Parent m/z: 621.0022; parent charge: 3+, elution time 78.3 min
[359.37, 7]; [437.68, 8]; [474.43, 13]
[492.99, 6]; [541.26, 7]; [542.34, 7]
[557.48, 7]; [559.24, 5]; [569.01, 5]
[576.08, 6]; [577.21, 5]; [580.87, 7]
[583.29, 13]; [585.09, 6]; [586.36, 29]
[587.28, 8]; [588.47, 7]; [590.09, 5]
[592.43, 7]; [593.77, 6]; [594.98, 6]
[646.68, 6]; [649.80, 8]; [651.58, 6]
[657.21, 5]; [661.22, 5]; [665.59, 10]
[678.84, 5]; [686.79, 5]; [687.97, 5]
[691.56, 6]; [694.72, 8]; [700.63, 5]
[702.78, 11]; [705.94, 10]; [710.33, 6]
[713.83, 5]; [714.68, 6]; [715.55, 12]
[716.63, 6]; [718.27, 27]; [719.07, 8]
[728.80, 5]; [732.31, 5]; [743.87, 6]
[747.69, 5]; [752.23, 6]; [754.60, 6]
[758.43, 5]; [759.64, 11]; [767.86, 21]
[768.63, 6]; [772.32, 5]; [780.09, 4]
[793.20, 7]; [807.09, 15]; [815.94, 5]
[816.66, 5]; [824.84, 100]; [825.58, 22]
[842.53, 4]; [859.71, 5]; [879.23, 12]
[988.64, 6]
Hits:
#1 NVNVFREESALKDALR	0.99
Mods: none
Chemical formula: C80H133N25O26
Calculated mass: 1859.9854 Da
Intensity explained: 33%
Cleavages seen: 7 of 15
Measured neutral mass: 1859.985 Da
Peak labels: {"y14++": 824.84, "y12++": 718.27, "y13++": 767.86, "y15+++": 583.29, "y4+": 474.43, "y6+": 715.55, "y3+": 359.37, "y6+ isotope": 716.63}

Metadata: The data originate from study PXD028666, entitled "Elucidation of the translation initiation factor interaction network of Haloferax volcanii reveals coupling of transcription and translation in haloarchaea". This one is from Haloferax volcanii. Sample details: material: cytoplasmic extract, nickel affinity eluate; extract: His6-tag co-affinity isolation, tryptic digest. Peptides were generated by digestion with trypsin. The measurements used LTQ Orbitrap Velos as the mass spectrometer and CID for fragmentation. Expect fragment mass errors of up to 0.5 m/z.